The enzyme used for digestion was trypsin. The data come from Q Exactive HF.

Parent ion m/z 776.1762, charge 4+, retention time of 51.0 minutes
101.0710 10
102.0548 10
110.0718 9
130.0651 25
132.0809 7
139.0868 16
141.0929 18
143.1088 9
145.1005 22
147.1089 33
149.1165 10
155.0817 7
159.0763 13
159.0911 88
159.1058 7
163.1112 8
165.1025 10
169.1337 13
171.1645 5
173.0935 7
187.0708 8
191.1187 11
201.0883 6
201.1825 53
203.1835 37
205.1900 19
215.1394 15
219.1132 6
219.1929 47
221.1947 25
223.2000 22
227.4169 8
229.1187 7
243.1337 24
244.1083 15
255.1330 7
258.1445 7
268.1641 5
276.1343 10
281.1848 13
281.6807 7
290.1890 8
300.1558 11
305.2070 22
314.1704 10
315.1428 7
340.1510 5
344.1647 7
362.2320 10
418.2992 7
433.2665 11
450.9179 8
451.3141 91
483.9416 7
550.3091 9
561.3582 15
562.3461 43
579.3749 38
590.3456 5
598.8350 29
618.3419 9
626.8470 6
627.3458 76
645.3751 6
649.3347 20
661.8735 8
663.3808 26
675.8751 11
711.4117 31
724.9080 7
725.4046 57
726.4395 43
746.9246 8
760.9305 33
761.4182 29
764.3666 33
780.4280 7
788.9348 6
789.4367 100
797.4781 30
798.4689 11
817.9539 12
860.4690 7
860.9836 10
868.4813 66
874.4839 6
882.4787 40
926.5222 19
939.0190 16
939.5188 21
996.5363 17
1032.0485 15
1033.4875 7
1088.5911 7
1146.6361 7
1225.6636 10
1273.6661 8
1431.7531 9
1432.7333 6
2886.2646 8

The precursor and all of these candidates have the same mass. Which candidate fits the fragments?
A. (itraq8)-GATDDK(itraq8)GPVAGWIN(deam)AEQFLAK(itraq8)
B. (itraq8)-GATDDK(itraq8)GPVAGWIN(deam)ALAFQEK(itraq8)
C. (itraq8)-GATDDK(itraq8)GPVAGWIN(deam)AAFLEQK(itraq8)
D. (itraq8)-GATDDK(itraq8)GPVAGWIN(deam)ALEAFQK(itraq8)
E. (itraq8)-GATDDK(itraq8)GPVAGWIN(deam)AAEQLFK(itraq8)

The answer is D.

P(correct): 0.99
Marked peaks:
mz,ion
101.0710,immonium Q
102.0548,immonium E
155.0817,int(GP)
159.0763,int(N(deam)A-CO)
159.0911,immonium W
187.0708,int(N(deam)A)
191.1187,int(AF-CO)
215.1394,int(LE-CO)
219.1132,int(AF)
229.1187,int(IN(deam))
243.1337,int(LE)
244.1083,int(GW)
268.1641,int(PVA)
276.1343,int(FQ)
281.6807,y2-NH3++
290.1890,y2++
300.1558,int(IN(deam)A)
314.1704,int(ALE)
315.1428,int(AGW)
362.2320,b1
433.2665,b2
451.3141,y1
562.3461,y2-NH3
579.3749,y2
598.8350,b6++
618.3419,b7-H2O++
627.3458,b7++
649.3347,b4
675.8751,b8++
725.4046,b9++
726.4395,y3
760.9305,b10++
764.3666,b5
780.4280,b11-H2O++
789.4367,b11++
797.4781,y4
817.9539,y12-H2O++
882.4787,b12++
926.5222,y5
939.0190,b13++
939.5188,b13++ 13C
996.5363,b14++
1032.0485,b15++
1088.5911,b16++
1225.6636,y8